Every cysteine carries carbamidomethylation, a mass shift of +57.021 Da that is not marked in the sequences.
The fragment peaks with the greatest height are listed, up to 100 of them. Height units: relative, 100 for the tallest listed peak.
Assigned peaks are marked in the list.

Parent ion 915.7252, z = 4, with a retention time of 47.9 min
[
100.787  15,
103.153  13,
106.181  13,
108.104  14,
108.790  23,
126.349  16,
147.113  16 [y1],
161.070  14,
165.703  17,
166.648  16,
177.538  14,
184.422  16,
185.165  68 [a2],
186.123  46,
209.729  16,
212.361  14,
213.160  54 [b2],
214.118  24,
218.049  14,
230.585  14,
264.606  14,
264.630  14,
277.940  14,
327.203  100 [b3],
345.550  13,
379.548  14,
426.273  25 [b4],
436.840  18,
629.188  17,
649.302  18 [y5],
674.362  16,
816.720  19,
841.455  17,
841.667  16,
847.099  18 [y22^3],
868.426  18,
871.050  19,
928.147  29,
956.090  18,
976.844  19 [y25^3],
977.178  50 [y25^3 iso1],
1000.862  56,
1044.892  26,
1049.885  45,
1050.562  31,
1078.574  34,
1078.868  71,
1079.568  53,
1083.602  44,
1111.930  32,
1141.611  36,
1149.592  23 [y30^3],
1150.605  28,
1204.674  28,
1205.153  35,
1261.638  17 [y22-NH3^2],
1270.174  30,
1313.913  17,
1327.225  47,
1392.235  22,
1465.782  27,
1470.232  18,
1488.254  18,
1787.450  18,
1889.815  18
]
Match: VLNVSFAFELMQDGGLEKPKPRPEDIVNCDLK at M+1
P(correct): 0.60
Alternative assignments: nothing close
Observed mass: 3658.872 Da (M+1 peak)

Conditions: Sample: Homo sapiens. Digestion enzyme: trypsin. The method of fragmentation was HCD.